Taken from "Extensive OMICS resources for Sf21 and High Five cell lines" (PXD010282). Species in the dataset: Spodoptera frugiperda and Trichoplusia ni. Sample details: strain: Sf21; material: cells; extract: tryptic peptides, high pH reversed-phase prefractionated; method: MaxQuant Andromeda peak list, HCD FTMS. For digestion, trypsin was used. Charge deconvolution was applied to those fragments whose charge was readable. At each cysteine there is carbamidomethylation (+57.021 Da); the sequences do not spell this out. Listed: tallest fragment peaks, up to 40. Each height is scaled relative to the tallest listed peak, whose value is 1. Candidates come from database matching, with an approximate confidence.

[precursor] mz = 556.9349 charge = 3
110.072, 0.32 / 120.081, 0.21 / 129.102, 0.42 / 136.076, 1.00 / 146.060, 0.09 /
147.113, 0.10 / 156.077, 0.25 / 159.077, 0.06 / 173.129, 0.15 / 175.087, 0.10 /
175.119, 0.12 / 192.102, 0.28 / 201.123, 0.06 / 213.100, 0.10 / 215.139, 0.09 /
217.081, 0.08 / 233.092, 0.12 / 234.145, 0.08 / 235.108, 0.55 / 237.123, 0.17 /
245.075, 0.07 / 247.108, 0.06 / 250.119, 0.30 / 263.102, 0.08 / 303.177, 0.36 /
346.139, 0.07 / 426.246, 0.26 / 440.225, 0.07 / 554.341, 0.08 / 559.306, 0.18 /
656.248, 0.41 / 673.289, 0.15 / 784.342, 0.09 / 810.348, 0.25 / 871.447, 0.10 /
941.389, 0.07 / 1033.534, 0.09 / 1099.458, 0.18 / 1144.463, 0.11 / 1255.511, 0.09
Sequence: YTADGQSMQKPDLSK
Match confidence: 0.90
Modifications: none | Elemental formula: C70H113N19O26S | Calculated mass: 1667.7825 Da | Precursor mass error: +0.2 ppm | Explained intensity: 28% | Bond coverage: 4 of 14 | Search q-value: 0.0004 | Precursor neutral mass: 1667.783 Da | Residues the ladder does not order: Y1-Q6, S7-K10, P11-L13
Assignments: immonium Y (136.076); y1-18 (129.102); y5 (559.306); a2 (237.123); y1 (147.113); y9 (1033.534); y2 (234.145); b2-18 (247.108)